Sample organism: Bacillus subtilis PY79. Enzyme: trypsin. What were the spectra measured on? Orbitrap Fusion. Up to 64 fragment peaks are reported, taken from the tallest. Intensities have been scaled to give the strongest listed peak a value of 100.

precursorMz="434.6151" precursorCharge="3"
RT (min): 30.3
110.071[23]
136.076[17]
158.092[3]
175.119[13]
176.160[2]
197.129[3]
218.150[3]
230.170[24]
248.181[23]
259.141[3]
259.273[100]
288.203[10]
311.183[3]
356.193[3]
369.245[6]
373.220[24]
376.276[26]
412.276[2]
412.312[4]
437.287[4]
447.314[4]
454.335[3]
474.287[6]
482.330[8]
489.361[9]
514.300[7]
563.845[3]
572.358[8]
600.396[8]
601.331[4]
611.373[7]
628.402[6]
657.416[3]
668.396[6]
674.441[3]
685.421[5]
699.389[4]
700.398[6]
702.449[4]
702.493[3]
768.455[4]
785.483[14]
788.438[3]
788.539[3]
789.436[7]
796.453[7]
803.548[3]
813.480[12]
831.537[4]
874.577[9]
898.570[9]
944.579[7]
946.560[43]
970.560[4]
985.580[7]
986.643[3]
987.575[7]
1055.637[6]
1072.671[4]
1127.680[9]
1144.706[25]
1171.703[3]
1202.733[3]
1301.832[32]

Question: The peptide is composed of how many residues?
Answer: Residues: 7.

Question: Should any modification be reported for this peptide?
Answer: Yes. The peptide carries the following: a TMT 6/10/11-plex tag on the N-terminus and a TMT 6/10/11-plex tag on K7.

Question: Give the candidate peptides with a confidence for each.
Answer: [+229.1629]-RIEGQIK[+229.1629]
Confidence in the match: firm

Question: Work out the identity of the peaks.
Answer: parent at 1301.832, y(1) at 376.276, cleaved tag at 230.170, a(5) at 785.483, b(5) at 813.480, y(2) at 489.361, b(2)-NH3 at 482.330, b(5)-NH3 at 796.453, b(3)-NH3 at 611.373, b(4)-NH3 at 668.396, b(3) at 628.402, b(4) at 685.421, y(4)-NH3 at 657.416, y(4) at 674.441

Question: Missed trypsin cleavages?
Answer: n = 1; after R1.

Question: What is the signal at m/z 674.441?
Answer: m/z 674.441 = y(4); the last 4 residues (GQIK), charge 1+.